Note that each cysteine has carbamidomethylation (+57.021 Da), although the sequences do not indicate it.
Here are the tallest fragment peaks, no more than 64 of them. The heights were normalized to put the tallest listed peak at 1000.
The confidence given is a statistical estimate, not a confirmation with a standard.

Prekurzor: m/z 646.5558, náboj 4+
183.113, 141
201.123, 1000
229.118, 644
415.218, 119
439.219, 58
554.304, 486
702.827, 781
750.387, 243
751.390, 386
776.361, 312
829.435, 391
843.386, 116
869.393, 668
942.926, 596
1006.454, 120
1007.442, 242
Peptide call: EVLDLEFGEFPHMTFEEAMRR (high)
Calculated monoisotopic mass: 2582.1934 Da
Precursor mass error: +0.3 ppm
Bond coverage: 6 of 20
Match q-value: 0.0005
Protein match: Aspartate--tRNA(Asp/Asn) ligase (aspS, Q88NJ4)
Position in protein: 261-281
Residues the ladder does not order: E1-V2, L3-L5, G8-E9, P11-R21
Annotation:
201.123  a2+
702.827  y11++
869.393  y14++
229.118  b2+
942.926  y15++
776.361  y12++
1007.442  y16++
439.219  b4-H2O+

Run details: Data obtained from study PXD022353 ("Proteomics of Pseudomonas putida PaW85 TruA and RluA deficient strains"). The biological material was derived from Pseudomonas putida KT2440. Sample conditions: strain: PaW85 (KT2440 isogenic); material: whole cells; genotype: wild type; medium: M9 glucose + casamino acids; time: mid-log phase. Peptides were generated by digestion with trypsin. Instrument used: LTQ Orbitrap XL.